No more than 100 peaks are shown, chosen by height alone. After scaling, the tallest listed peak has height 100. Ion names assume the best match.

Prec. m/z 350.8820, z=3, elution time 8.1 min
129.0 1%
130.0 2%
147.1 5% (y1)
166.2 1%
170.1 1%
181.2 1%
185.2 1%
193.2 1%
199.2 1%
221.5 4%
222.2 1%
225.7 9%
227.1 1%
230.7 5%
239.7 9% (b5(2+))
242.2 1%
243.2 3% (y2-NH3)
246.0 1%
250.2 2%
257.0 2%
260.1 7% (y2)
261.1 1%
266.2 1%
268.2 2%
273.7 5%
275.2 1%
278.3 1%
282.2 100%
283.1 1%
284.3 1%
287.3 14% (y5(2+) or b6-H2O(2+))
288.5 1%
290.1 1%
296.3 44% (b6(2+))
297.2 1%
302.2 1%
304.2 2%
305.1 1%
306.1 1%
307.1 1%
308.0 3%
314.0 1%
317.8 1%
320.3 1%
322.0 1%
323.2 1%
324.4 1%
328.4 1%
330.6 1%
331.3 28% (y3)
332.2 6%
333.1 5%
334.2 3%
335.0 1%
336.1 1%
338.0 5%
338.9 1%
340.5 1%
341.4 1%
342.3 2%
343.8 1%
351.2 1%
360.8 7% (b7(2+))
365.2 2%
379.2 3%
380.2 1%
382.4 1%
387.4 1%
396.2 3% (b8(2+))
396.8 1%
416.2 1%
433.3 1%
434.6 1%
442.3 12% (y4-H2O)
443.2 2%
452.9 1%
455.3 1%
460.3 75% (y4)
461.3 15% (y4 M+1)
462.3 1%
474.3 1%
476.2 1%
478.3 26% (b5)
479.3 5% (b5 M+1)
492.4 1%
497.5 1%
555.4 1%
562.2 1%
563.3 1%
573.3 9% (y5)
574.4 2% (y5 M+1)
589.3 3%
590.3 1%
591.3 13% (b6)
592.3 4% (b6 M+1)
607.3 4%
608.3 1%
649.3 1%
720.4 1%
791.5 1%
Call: GAHVLIEALK
Confidence: 0.99
Theoretical neutral mass: 1049.6233 Da; Precursor mass error: +0.8 ppm; Explained intensity: 57%; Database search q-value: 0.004; Protein match: Dolichyl-diphosphooligosaccharide--protein glycosyltransferase subunit 2 (OstDelta, Q7K110); Residues: 254-263; Precursor neutral mass: 1049.624 Da

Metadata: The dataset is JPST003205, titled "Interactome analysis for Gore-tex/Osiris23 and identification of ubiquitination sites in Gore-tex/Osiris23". Sample organism: Drosophila melanogaster. S2 cells transfected with HA- or Flag-tagged Gox; RIPA lysis; immunoprecipitation with antibody magnetic beads; digestion; nanoLC C18 with LTQ-Orbitrap Velos Pro (CID, experiment 1) or Orbitrap Eclipse with Aurora column (HCD, experiments 2-3), data-dependent. Experimental condition: strain: Schneider 2 (S2) cells; material: cultured cells; medium: Sf-900II serum-free medium. The enzyme used for digestion was trypsin. MS2 resolution: low (0.5 m/z tolerance).